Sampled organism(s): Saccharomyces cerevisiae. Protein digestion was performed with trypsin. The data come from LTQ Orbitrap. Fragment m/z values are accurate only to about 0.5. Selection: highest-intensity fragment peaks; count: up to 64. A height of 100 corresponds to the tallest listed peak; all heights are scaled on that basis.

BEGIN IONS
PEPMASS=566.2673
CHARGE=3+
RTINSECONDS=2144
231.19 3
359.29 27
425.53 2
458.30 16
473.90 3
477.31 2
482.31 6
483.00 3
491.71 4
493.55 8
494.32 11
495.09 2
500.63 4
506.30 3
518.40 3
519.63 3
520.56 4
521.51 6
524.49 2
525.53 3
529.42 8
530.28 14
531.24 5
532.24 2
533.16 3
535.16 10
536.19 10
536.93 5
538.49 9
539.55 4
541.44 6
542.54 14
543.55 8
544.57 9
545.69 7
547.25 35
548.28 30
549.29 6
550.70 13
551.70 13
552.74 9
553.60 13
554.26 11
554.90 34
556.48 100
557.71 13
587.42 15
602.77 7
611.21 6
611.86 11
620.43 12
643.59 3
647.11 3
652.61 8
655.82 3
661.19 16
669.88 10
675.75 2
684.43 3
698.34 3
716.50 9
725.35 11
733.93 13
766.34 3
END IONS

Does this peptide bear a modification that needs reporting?
No, none.

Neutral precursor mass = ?
From (m/z − 1.00728) × 3 we get 1695.780 Da.

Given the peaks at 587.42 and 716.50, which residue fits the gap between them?
Here the gap is 129.08, a match for glutamate (E) with its residue mass of 129.04.

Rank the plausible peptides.
TEVNHANTNEEVPSR
Confidence in the match: near certain

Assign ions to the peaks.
{"231.19": "b2", "359.29": "y3", "458.30": "y4", "587.42": "y5", "620.43": "b11^2", "669.88": "b12^2", "684.43": "y12^2", "716.50": "y6", "733.93": "y13^2", "766.34": "b7"}

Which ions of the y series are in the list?
y3, y4, y5, y6, y12 and y13.

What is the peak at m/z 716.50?
m/z 716.50: y6, the last 6 residues (EEVPSR), charge 1+.

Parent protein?
Partitioning protein REP2 (REP2, P03872), residues 234 to 248.

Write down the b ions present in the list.
b2, b7, b11 and b12.